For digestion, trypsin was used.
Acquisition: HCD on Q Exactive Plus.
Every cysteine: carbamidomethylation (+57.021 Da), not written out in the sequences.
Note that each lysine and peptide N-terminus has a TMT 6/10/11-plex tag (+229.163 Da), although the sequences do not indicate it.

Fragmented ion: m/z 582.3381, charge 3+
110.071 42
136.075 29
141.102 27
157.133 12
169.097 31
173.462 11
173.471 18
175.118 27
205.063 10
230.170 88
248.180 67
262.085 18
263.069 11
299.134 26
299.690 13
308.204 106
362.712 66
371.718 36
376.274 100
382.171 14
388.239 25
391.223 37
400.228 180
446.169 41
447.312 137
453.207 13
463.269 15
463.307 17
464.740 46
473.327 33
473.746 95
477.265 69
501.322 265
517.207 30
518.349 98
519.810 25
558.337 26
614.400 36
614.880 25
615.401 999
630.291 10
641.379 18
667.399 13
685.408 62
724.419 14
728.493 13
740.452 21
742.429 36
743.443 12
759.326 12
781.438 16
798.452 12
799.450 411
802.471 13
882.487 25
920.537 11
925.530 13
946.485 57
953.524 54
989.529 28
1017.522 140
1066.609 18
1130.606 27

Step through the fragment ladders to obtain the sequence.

The 3+ precursor at m/z 582.3381 corresponds to a neutral mass of 1743.992 Da.

For the y series, read from the C-terminus and start from water plus a proton (19.018):
y1 376.274: +357.256 = K(+229.16)
y2 447.312: +71.038 = A
y3 518.349: +71.037 = A
y4 615.401: +97.052 = P
Difference between MH+ and the last y ion: 1129.60 = a gap of unknown composition

Series: b; read from: N-terminus; start: a proton (1.007):
b2 388.239: +387.232 = possibly A + S, or G + T, after taking off the terminal +229.16 (order not shown)
b3 501.322: +113.083 = L/I
b5 685.408: +184.086 = possibly P + S (order not shown)
b6 742.429: +57.021 = G
b7 799.450: +57.021 = G
b8 946.485: +147.035 = M(+15.99)
b9 1017.522: +71.037 = A
b10 1130.606: +113.084 = L/I

From these steps alone: {387.232}L{184.086}GGM(ox)ALPAAK. Any L could be I.

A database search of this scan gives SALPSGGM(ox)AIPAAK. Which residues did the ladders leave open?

387.232 = (tmt)-SA (calculated 387.232)
184.086 = PS (calculated 184.085)
The whole peptide comes to 1743.996 Da, against 1743.992 measured.

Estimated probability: 99%
Peaks accounted for: 376.274 y1 | 447.312 y2 | 518.349 y3 | 615.401 y4 | 308.204 y4++ | 388.239 b2 | 501.322 b3 | 685.408 b5 | 742.429 b6 | 799.450 b7 | 946.485 b8 | 1017.522 b9 | 1130.606 b10 | 299.690 y4-NH3++ | 667.399 b5-H2O | 724.419 b6-H2O | 781.438 b7-H2O | 882.487 b8-CH4SO | 953.524 b9-CH4SO | 1066.609 b10-CH4SO | 473.327 a3 | 989.529 a9 | 141.102 internal PA-CO | 169.097 internal PA | 205.063 internal GM(ox) | 262.085 internal GGM(ox) | 299.134 internal PSGG | 446.169 internal PSGGM(ox) | 517.207 internal PSGGM(ox)A | 230.170 cleaved tag